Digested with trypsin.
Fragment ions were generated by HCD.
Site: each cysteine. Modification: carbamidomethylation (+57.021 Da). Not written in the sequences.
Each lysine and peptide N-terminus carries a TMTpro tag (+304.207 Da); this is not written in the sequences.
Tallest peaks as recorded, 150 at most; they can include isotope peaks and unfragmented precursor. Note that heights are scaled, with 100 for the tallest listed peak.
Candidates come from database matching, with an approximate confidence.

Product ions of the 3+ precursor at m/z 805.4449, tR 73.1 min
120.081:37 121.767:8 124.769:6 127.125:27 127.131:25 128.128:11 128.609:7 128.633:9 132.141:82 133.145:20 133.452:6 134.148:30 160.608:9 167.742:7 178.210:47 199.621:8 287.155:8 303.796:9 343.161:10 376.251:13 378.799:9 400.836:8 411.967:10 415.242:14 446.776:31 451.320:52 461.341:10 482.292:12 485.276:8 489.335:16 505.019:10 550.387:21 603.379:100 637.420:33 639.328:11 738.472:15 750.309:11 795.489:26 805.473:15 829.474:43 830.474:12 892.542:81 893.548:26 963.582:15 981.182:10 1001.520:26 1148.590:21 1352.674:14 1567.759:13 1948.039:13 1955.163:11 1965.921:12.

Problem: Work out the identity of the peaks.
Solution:
451.320,y1
550.387,y2
637.420,y3
738.472,y4
795.489,y5
892.542,y6
446.776,y6^2+
963.582,y7
482.292,y7^2+
376.251,b1
489.335,b2
603.379,b3
829.474,b5
1001.520,b7
1148.590,b8
1352.674,b10
461.341,a2
343.161,PGTS internal
120.081,imm. F
127.125,tag reporter
127.131,tag reporter
128.128,tag reporter
132.141,tag reporter
133.145,tag reporter
134.148,tag reporter
830.474,b5 isotope
893.548,y6 isotope

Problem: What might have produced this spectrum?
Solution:
1. AINPEN(+0.98)GFFGVAPGTSVK | 0.95

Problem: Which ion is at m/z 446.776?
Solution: m/z 446.776 is assigned as y6^2+, that is, the last 6 residues (PGTSVK), charge 2+.

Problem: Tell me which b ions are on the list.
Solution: b1, b2, b3, b5, b7, b8 and b10.